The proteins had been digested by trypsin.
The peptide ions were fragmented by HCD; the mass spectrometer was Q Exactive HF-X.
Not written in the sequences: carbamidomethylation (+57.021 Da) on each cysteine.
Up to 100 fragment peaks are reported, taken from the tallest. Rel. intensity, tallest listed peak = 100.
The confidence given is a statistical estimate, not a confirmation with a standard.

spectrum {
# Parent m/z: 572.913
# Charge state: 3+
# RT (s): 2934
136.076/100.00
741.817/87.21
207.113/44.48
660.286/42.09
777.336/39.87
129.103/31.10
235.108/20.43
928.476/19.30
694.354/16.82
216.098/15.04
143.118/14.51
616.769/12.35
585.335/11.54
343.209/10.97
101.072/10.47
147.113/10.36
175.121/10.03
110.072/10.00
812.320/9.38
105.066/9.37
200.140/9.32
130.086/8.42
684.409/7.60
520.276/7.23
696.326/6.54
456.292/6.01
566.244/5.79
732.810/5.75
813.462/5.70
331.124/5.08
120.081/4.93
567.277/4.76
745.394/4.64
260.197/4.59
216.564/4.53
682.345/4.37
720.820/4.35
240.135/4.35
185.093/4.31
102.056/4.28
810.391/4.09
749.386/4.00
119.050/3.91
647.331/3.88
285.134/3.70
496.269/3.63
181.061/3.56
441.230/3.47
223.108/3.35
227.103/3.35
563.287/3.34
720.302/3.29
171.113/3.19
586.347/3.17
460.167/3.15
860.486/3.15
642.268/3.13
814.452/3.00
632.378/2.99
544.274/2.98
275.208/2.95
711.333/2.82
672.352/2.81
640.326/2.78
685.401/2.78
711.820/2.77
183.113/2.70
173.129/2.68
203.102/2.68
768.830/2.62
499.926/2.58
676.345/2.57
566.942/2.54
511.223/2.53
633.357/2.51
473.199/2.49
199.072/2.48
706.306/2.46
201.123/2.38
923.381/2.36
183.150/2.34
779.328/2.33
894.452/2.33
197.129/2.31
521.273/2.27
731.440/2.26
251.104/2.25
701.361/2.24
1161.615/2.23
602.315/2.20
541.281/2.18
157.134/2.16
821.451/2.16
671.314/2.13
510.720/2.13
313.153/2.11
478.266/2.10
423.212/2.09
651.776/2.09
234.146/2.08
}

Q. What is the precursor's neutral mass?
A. Multiplying (m/z − 1.00728) by 3 gives a neutral mass of 1715.717 Da.

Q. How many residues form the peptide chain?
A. Its length is 13 residues.

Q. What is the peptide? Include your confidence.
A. YAYSTYRPCCYGR, high, 99%

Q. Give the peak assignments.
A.
ion	m/z
immonium Y	136.076
y11²⁺	741.817
a2	207.113
y10²⁺	660.286
y12²⁺	777.336
b2	235.108
y9²⁺	616.769
y1	175.121
y6	812.320
y8²⁺	566.244
y11-H2O²⁺	732.810
internal-YS-CO	223.108
y12-NH3²⁺	768.830
internal-YS	251.104
y10-NH3²⁺	651.776

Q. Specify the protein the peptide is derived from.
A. Keratin associated protein 22-2 (Krtap22-2, J3QNX6), residues 50 to 62.

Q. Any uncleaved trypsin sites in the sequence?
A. No missed sites.